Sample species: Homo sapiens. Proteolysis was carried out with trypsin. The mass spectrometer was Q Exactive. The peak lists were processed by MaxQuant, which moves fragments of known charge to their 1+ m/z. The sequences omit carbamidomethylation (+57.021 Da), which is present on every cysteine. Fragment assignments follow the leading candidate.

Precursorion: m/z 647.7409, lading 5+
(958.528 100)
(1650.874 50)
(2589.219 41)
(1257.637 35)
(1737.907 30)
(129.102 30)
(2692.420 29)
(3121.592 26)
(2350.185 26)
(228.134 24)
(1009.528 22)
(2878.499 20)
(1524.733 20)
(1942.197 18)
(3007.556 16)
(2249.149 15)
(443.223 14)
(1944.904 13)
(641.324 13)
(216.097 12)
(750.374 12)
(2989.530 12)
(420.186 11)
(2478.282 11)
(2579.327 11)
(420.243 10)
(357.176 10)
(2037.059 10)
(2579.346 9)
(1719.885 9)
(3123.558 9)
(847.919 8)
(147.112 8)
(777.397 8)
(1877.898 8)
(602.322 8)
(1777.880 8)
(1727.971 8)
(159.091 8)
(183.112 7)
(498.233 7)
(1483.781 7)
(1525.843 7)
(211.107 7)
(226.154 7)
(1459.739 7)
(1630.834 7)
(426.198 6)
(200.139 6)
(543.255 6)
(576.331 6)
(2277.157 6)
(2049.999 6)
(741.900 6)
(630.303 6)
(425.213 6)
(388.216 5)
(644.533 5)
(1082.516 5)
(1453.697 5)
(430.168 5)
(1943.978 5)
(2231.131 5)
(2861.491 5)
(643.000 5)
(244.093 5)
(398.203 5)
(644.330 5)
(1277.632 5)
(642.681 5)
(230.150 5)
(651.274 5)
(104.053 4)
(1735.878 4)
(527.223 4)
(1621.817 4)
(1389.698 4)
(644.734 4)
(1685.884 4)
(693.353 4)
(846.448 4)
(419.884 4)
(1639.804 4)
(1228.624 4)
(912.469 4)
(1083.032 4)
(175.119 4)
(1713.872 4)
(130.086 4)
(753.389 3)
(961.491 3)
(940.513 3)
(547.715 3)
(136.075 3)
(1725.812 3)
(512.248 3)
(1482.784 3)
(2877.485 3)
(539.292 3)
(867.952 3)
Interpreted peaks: 129.10 y1-H2O+ | 130.09 y1-NH3+ | 147.11 y1+ | 159.09 Imm-W | 200.14 a2+ | 211.11 b2-NH3+ | 216.10 int NE-CO | 226.15 int PK | 228.13 b2+ | 230.15 int TK | 244.09 int NE | 357.18 b3+ | 419.88 y12+++ | 420.24 y4+ | 430.17 int NEW | 512.25 int PDGNK | 543.26 b4+ | 644.33 precursor-NH3^5 | 644.53 precursor-NH3^5 isotope | 644.73 precursor-NH3^5 2nd isotope | 741.90 y14++ | 940.51 y9-H2O+ | 958.53 y9+ | 1257.64 y12+ | 1482.78 y14+ | 1650.87 y16+ | 1719.89 y17-H2O+ | 1735.88 b16-NH3+ | 1737.91 y17+ | 2037.06 y20+ | 2231.13 y22-H2O+ | 2249.15 y22+ | 2277.16 b21+ | 2350.19 y23+ | 2478.28 y24+ | 2579.35 y25+ | 2692.42 y26+ | 2861.49 y27-NH3+ | 2878.50 y27+ | 2989.53 y28-H2O+ | 3007.56 y28+ | 3121.59 y29+
Best match: INEWLTKTPDGNKSPAPKPSDLRPGDVSSK [very high]
Calculated monoisotopic mass: 3233.6681 Da
Precursor error: +0.0 ppm
Matched intensity: 58%
Bond coverage: 16 of 29
Precursor neutral mass: 3233.668 Da